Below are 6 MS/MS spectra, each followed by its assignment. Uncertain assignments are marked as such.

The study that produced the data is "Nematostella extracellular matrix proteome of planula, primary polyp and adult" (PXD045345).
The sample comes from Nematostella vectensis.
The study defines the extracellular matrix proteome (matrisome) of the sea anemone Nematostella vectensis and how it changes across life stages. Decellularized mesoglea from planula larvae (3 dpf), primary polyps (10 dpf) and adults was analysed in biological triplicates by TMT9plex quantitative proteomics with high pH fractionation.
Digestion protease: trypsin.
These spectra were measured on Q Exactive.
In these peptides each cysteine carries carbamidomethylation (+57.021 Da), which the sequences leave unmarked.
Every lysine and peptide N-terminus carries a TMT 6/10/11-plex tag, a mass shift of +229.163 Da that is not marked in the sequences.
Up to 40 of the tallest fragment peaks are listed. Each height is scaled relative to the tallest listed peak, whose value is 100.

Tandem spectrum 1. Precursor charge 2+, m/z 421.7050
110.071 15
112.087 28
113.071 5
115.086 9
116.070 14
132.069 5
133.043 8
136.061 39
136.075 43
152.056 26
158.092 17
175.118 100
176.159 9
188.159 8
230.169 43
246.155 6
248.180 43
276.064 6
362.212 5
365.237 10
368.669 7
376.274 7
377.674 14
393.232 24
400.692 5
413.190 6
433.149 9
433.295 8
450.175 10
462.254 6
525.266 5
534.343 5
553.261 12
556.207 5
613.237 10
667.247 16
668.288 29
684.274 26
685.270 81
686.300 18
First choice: none found

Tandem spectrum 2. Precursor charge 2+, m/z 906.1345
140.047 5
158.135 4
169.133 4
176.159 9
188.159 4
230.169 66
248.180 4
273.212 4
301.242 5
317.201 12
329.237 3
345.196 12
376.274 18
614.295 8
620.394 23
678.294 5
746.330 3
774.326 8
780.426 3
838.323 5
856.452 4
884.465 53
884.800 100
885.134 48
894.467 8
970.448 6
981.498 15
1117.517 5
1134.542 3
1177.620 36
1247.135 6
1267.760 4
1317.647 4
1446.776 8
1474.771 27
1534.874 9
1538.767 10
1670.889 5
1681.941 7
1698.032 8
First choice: not identified

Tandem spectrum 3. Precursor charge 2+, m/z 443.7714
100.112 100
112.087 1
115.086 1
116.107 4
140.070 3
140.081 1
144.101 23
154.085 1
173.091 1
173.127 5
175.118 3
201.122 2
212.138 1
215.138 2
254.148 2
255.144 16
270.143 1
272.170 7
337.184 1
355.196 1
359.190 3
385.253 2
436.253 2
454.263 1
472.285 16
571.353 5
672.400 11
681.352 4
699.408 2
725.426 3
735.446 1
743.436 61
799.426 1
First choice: not identified

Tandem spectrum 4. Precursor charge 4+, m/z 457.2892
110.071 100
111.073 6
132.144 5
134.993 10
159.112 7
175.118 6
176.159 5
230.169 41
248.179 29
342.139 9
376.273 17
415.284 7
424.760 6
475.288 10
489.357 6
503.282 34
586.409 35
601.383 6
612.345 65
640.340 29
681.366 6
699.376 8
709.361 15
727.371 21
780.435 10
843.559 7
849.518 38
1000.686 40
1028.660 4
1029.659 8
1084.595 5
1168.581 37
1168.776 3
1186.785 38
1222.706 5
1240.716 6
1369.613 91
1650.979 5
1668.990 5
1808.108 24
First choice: CLHSVGKPLK (fairly confident, 95%)
Peak assignments: 110.071 immonium H; 111.073 immonium H 13C; 230.169 whole tag; 376.273 y1; 415.284 internal GK; 475.288 a2; 489.357 y2; 503.282 b2; 586.409 y3; 601.383 internal SVGK; 612.345 a3; 640.340 b3; 699.376 a4; 709.361 b4-H2O; 727.371 b4; 1000.686 y5; 1168.776 y7-H2O; 1186.785 y7; 1222.706 b7-H2O; 1240.716 b7

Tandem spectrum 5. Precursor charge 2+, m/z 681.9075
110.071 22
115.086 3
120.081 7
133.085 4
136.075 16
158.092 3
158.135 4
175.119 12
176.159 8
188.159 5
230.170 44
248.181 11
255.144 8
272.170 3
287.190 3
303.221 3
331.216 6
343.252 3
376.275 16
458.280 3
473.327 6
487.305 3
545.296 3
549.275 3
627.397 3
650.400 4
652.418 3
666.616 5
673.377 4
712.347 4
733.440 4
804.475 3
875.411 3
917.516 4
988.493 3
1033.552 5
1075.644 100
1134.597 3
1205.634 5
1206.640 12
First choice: none found

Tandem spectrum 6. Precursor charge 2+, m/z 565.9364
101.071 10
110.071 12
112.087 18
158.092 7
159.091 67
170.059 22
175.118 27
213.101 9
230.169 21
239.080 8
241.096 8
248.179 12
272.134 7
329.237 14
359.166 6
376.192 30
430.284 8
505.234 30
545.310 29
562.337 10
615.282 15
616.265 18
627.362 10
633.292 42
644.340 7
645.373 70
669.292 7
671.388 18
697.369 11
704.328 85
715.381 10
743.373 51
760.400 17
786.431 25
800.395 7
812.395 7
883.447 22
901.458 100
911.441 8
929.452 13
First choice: not identified